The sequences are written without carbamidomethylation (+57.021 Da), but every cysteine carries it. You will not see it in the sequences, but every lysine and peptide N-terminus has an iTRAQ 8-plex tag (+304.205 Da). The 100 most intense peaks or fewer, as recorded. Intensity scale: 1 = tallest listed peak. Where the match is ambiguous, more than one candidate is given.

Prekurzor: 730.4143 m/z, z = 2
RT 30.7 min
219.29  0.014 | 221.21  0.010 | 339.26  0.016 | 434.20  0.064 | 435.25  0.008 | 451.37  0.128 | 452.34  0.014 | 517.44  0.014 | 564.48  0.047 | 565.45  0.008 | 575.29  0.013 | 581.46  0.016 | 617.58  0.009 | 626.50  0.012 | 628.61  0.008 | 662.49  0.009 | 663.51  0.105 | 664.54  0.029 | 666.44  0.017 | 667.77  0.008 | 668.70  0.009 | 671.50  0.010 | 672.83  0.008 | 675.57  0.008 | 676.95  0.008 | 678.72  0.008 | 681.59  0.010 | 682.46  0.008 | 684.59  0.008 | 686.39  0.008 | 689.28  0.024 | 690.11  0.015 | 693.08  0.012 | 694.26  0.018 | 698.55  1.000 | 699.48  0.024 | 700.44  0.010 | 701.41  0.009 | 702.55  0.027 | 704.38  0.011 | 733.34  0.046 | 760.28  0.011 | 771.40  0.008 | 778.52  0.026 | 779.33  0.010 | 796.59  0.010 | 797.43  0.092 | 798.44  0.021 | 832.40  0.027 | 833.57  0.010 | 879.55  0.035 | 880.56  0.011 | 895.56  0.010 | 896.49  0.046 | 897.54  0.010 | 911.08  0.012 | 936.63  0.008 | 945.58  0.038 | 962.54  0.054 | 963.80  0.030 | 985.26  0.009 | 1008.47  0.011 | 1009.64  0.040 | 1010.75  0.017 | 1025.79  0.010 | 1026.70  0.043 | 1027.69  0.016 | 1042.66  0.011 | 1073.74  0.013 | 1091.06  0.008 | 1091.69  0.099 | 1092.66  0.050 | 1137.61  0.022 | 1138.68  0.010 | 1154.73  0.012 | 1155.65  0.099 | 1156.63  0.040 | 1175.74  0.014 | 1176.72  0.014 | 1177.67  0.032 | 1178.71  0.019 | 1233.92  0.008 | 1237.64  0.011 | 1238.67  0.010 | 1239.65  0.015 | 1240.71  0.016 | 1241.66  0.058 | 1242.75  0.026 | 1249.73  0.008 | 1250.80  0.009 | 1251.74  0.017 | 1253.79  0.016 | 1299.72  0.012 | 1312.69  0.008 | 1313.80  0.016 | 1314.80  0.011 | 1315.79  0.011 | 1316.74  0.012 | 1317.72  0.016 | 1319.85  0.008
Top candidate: EM(+15.99)TDVLK [almost certain, 99%]
Formula: C49[13C]14H110N14[15N]2O20S
Calculated mass: 1458.8213 Da
Mass error: -5.0 ppm
Matched intensity: 20%
Bonds covered: 6 of 6
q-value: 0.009
Measured neutral mass: 1458.814 Da
Order not shown by the fragments: none
Peaks accounted for:
y1 +K 451.37
y2 +L 564.48
y3 +V 663.51
y4 +D 778.52
y5 +T 879.55
y6 +M(+15.99) 1026.70
b4 797.43
b5 +V 896.49
y1 iso1 452.34
y2 iso1 565.45
y3 iso1 664.54
b4 iso1 798.44
y5 iso1 880.56
b5 iso1 897.54
y6 iso1 1027.69

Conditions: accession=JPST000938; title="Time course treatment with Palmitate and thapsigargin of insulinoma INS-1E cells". Biological source: Rattus rattus. Conditions of this sample: material: INS-1E insulinoma cells; strain: INS-1E. The peptides result from digestion with trypsin. The peptide ions were fragmented by CID; the mass spectrometer was LTQ Orbitrap Velos. Expect fragment mass errors of up to 0.5 m/z.